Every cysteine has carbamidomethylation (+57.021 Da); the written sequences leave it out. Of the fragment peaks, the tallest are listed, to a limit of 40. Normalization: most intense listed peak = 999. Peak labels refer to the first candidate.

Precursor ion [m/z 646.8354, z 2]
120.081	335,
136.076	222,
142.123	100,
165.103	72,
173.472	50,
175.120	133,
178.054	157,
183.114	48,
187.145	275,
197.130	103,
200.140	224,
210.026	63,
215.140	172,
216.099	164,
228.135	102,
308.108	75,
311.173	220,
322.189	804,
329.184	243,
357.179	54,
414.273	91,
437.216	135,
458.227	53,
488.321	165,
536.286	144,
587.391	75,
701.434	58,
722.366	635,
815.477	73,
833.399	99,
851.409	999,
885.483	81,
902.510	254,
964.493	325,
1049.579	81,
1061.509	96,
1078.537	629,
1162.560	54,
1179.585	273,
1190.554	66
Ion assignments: 175.120 y1+ | 322.189 y2+ | 437.216 y3+ | 536.286 y4+ | 722.366 y5+ | 851.409 y6+ | 964.493 y7+ | 1078.537 y8+ | 1179.585 y9+ | 215.140 b2+ | 329.184 b3+ | 833.399 y6-H2O+ | 1061.509 y8-NH3+ | 1162.560 y9-NH3+ | 197.130 b2-H2O+ | 311.173 b3-H2O+ | 187.145 a2+ | 200.140 internal-NI-CO | 216.099 internal-TN | 228.135 internal-NI | 357.179 internal-NIE | 458.227 internal-TNIE | 120.081 immonium F
Putative IDs: {"ITNIEWVDFR": "99%"}
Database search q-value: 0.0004 | Measured neutral mass: 1291.656 Da | Residues whose order the peaks leave open: none

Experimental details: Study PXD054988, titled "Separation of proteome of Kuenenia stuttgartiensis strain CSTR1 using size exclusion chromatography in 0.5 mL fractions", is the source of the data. Species: Candidatus Kuenenia stuttgartensis. Sample conditions: run type: fraction series; strain: CSTR1; material: cell extract; extract: size exclusion fraction F18 (0.5 mL); fraction: F18. The digest was prepared with trypsin. Acquisition details: instrument Orbitrap Fusion, fragmentation HCD.